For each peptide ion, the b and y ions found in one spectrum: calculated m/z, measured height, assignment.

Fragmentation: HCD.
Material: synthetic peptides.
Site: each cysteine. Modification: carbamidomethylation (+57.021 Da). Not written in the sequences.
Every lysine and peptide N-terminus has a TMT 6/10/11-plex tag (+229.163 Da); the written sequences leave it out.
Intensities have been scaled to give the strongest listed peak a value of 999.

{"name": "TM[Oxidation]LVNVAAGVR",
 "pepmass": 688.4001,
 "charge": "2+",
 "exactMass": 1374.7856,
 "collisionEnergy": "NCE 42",
 "masses": [175.119, 274.187, 331.218, 402.246, 473.283, 478.253, 572.352, 591.337, 686.394, 690.406, 785.463, 804.449, 898.547, 903.517],
 "heights": [999, 70, 549, 170, 140, 130, 130, 190, 240, 100, 270, 220, 220, 60],
 "ion": ["y(1)", "y(2)", "b(1)", "y(4)", "y(5)", "b(2)", "y(6)", "b(3)", "y(7)", "b(4)", "y(8)", "b(5)", "y(9)", "b(6)"]}

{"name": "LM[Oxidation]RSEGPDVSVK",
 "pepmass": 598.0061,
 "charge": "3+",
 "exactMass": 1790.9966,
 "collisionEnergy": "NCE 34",
 "masses": [323.699, 343.254, 376.276, 431.736, 437.266, 475.344, 562.376, 566.287, 615.821, 659.337, 661.445, 776.472, 930.546],
 "heights": [42, 42, 333, 208, 42, 208, 500, 999, 42, 42, 749, 42, 83],
 "ion": ["b(3)^2", "b(1)", "y(1)", "b(5)^2", "y(6)^2", "y(2)", "y(3)", "b(8)^2", "b(9)^2", "b(10)^2", "y(4)", "y(5)", "y(7)"]}

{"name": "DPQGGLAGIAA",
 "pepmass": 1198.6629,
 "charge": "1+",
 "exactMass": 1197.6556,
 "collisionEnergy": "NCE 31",
 "masses": [345.197, 442.250, 570.308, 627.330, 629.362, 684.351, 797.435, 854.473, 868.473, 925.494, 1038.578, 1109.615],
 "heights": [999, 60, 350, 250, 10, 420, 679, 390, 679, 849, 789, 430],
 "ion": ["b(1)", "b(2)", "b(3)", "b(4)", "y(8)", "b(5)", "b(6)", "y(10)", "b(7)", "b(8)", "b(9)", "b(10)"]}

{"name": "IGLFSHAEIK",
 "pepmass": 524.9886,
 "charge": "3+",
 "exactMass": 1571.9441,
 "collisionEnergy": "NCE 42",
 "masses": [343.254, 376.276, 400.276, 413.753, 442.763, 457.269, 478.282, 489.360, 513.360, 542.803, 615.856, 618.402, 660.428, 689.440, 747.460, 826.498, 884.519, 913.530, 955.556, 1060.599, 1084.599],
 "heights": [190, 669, 400, 70, 200, 20, 80, 579, 889, 80, 20, 589, 819, 799, 999, 60, 30, 40, 20, 10, 20],
 "ion": ["b(1)", "y(1)", "b(2)", "y(5)^2", "b(6)^2", "y(6)^2", "b(7)^2", "y(2)", "b(3)", "b(8)^2", "y(9)^2", "y(3)", "b(4)", "y(4)", "b(5)", "y(5)", "b(6)", "y(6)", "b(7)", "y(7)", "b(8)"]}

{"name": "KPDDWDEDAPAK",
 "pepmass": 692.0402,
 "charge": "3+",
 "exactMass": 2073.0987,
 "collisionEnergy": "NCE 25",
 "masses": [272.686, 294.218, 308.205, 376.276, 400.258, 447.313, 457.771, 544.366, 550.811, 587.428, 608.324, 615.403, 672.845, 730.359, 744.346, 765.877, 814.404, 849.922, 859.472, 1160.578, 1275.605],
 "heights": [210, 110, 40, 70, 579, 50, 959, 739, 60, 70, 669, 559, 260, 999, 70, 959, 30, 40, 220, 160, 70],
 "ion": ["y(3)^2", "b(1)^2", "y(4)^2", "y(1)", "b(3)^2", "y(2)", "b(4)^2", "y(3)", "b(5)^2", "b(1)", "b(6)^2", "y(4)", "b(7)^2", "b(8)^2", "y(11)^2", "b(9)^2", "b(10)^2", "b(11)^2", "y(6)", "y(8)", "y(9)"]}

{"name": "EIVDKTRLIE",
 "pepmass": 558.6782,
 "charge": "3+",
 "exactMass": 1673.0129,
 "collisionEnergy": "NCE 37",
 "masses": [359.213, 472.297, 494.821, 522.329, 530.330, 552.335, 571.365, 572.853, 601.869, 631.377, 658.411, 686.392, 988.635, 1103.662],
 "heights": [470, 350, 999, 320, 90, 180, 170, 749, 260, 80, 440, 799, 60, 120],
 "ion": ["b(1)", "b(2)", "y(6)^2", "b(5)^2", "y(4)", "y(7)^2", "b(3)", "b(6)^2", "y(8)^2", "y(5)", "y(9)^2", "b(4)", "y(6)", "y(7)"]}

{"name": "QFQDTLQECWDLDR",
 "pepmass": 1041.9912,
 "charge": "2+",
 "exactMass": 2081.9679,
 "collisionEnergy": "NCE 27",
 "masses": [175.119, 290.146, 358.229, 403.230, 505.297, 518.257, 633.356, 704.336, 748.383, 849.430, 864.367, 962.514, 993.409, 1090.573, 1121.468, 1219.616, 1234.552, 1335.600, 1379.646, 1450.627, 1565.726, 1578.685, 1680.753, 1725.754, 1908.864],
 "heights": [999, 60, 669, 829, 260, 80, 220, 80, 829, 150, 230, 220, 110, 170, 110, 160, 40, 320, 50, 70, 20, 40, 110, 70, 50],
 "ion": ["y(1)", "y(2)", "b(1)", "y(3)", "b(2)", "y(4)", "b(3)", "y(5)", "b(4)", "b(5)", "y(6)", "b(6)", "y(7)", "b(7)", "y(8)", "b(8)", "y(9)", "y(10)", "b(9)", "y(11)", "b(10)", "y(12)", "b(11)", "y(13)", "b(13)"]}

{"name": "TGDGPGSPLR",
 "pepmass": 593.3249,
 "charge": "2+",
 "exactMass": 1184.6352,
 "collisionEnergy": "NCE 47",
 "masses": [175.119, 288.203, 331.218, 385.256, 388.239, 472.288, 503.266, 529.309, 560.288, 626.362, 657.341, 683.383, 714.362, 798.410, 801.394, 855.432],
 "heights": [899, 20, 180, 180, 110, 60, 809, 40, 509, 100, 30, 999, 220, 20, 180, 40],
 "ion": ["y(1)", "y(2)", "b(1)", "y(3)", "b(2)", "y(4)", "b(3)", "y(5)", "b(4)", "y(6)", "b(5)", "y(7)", "b(6)", "y(8)", "b(7)", "y(9)"]}

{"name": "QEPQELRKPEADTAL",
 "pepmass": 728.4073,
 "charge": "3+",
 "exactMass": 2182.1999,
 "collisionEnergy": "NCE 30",
 "masses": [132.102, 203.139, 358.229, 487.271, 555.809, 615.356, 671.898, 712.383, 716.346, 734.438, 736.420, 841.425, 848.975, 913.497, 940.518, 991.041, 1026.560, 1073.604],
 "heights": [54, 54, 135, 540, 81, 54, 999, 54, 81, 81, 54, 540, 702, 162, 81, 54, 54, 54],
 "ion": ["y(1)", "y(2)", "b(1)", "b(2)", "b(7)^2", "y(9)^2", "y(10)^2", "b(4)", "y(7)", "b(8)^2", "y(11)^2", "b(5)", "y(13)^2", "y(14)^2", "b(12)^2", "b(13)^2", "b(14)^2", "y(8)"]}

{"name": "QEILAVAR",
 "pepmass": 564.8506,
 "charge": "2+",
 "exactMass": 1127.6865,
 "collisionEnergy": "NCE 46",
 "masses": [175.119, 246.156, 345.224, 358.229, 416.262, 487.271, 529.346, 600.355, 642.430, 713.440, 771.472, 784.477, 883.545],
 "heights": [849, 120, 70, 330, 100, 999, 100, 839, 160, 599, 80, 320, 30],
 "ion": ["y(1)", "y(2)", "y(3)", "b(1)", "y(4)", "b(2)", "y(5)", "b(3)", "y(6)", "b(4)", "y(7)", "b(5)", "b(6)"]}

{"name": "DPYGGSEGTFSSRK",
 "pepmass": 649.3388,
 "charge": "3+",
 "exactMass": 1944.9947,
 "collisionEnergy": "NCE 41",
 "masses": [310.208, 345.197, 353.724, 376.276, 427.258, 442.250, 506.293, 532.377, 570.814, 605.313, 619.409, 642.841, 662.335, 671.352, 706.441, 719.356, 752.883, 785.870, 801.410, 806.388, 853.509, 935.431, 992.452, 1011.578, 1093.500, 1140.621, 1284.675, 1341.696, 1414.632, 1504.759],
 "heights": [20, 999, 20, 230, 30, 80, 120, 20, 30, 120, 20, 20, 120, 130, 40, 180, 130, 30, 490, 120, 40, 90, 100, 80, 70, 40, 30, 150, 20, 50],
 "ion": ["y(3)^2", "b(1)", "y(4)^2", "y(1)", "y(5)^2", "b(2)", "y(7)^2", "y(2)", "y(8)^2", "b(3)", "y(3)", "y(10)^2", "b(4)", "y(11)^2", "y(4)", "b(5)", "y(12)^2", "b(13)^2", "y(13)^2", "b(6)", "y(5)", "b(7)", "b(8)", "y(7)", "b(9)", "y(8)", "y(10)", "y(11)", "b(12)", "y(12)"]}